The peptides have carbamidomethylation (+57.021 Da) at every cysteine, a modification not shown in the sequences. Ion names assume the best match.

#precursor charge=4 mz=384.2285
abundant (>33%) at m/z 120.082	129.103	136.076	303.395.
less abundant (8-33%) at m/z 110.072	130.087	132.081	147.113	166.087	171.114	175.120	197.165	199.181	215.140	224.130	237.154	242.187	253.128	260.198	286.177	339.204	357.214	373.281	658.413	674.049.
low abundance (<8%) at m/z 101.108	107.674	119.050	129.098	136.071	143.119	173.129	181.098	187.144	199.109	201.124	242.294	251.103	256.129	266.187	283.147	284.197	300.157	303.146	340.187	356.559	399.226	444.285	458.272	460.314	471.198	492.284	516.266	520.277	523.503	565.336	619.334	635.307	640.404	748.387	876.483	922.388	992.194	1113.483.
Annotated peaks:
| m/z | ion |
|---|---|
| 147.113 | y1 +K |
| 260.198 | y2 +L |
| 373.281 | y3 +L |
| 187.144 | y3++ |
| 460.314 | y4 +S |
| 658.413 | y6 +PT |
| 242.187 | b2 +KI |
| 357.214 | b3 +D |
| 520.277 | b4 +Y |
| 635.307 | b5 +D |
| 748.387 | b6 +I |
| 876.483 | b7 +K |
| 129.103 | y1-H2O |
| 130.087 | y1-NH3 |
| 640.404 | y6-H2O |
| 339.204 | b3-H2O |
| 340.187 | b3-NH3 |
| 101.108 | a1 |
| 492.284 | a4 |
| 399.226 | int. PTSL |
| 136.076 | Y immonium |
Top hit: KIDYDIKPTSLLK
Estimated confidence: high
Molecular formula: C71H120N16O21; Error: +2.3 ppm; Explained intensity: 48%; Backbone bonds with an ion: 10 of 12; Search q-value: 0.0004; Order not shown by the fragments: K1-I2, P8-T9

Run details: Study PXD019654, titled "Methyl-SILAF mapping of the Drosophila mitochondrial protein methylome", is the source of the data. The sample was sourced from Drosophila melanogaster. The peptides result from digestion with trypsin. Frag. method: HCD.